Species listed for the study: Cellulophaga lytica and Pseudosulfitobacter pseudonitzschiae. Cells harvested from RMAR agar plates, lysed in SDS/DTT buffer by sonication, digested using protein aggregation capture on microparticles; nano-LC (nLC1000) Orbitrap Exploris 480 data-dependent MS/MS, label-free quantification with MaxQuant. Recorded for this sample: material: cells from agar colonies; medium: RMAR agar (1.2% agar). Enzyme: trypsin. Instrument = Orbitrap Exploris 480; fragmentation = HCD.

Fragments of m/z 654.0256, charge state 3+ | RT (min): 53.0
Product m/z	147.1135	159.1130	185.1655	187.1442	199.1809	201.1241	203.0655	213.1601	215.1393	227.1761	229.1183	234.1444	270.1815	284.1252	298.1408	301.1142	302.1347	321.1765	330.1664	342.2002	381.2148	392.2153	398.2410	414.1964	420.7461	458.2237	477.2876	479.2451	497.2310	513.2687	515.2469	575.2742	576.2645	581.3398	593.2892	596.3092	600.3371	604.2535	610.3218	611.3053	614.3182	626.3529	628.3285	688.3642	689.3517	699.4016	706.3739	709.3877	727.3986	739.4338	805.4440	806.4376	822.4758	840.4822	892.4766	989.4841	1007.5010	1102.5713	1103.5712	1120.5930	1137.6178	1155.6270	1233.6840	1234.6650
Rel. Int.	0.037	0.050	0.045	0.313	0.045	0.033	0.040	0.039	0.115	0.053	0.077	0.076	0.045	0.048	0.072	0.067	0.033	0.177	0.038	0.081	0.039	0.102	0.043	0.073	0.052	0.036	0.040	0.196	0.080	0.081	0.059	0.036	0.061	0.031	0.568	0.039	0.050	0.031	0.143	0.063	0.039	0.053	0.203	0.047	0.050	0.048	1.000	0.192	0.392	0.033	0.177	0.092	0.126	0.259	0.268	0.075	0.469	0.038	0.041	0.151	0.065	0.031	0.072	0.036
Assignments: 147.1135 = y1+, 185.1655 = internal LV-CO, 187.1442 = a2+, 199.1809 = internal LL-CO, 201.1241 = internal LD-CO, 203.0655 = internal DS, 213.1601 = internal LV, 215.1393 = b2+, 227.1761 = internal LL, 229.1183 = internal LD, 234.1444 = y2+, 270.1815 = internal GLV, 284.1252 = internal DSV-H2O, 301.1142 = internal DQG, 302.1347 = internal DSV, 321.1765 = y3+, 330.1664 = b3+, 342.2002 = internal LLD, 392.2153 = y4+, 398.2410 = internal QGLV, 414.1964 = internal LDQG, 458.2237 = b4+, 479.2451 = y5+, 497.2310 = b5-H2O+, 515.2469 = b5+, 575.2742 = y6-H2O+, 576.2645 = y6-NH3+, 593.2892 = y6+, 600.3371 = a6+, 610.3218 = b6-H2O+, 611.3053 = b6-NH3+, 628.3285 = b6+, 688.3642 = y7-H2O+, 689.3517 = y7-NH3+, 699.4016 = a7+, 706.3739 = y7+, 709.3877 = b7-H2O+, 727.3986 = b7+, 805.4440 = y8+, 822.4758 = b8-H2O+, 840.4822 = b8+, 892.4766 = y9+, 989.4841 = y10-H2O+, 1007.5010 = y10+, 1102.5713 = y11-H2O+, 1103.5712 = y11-NH3+, 1120.5930 = y11+, 1137.6178 = b11-H2O+, 1155.6270 = b11+, 1233.6840 = y12+
Best match: TLDQGLVLLDSVINSASSK
Confidence in the match: confident
Modifications: none | Theoretical neutral mass: 1959.0524 Da | Precursor mass error: +1.3 ppm | Intensity explained: 91% | Cleavages seen: 17 of 18 | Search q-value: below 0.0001 | Organism: Cellulophaga lytica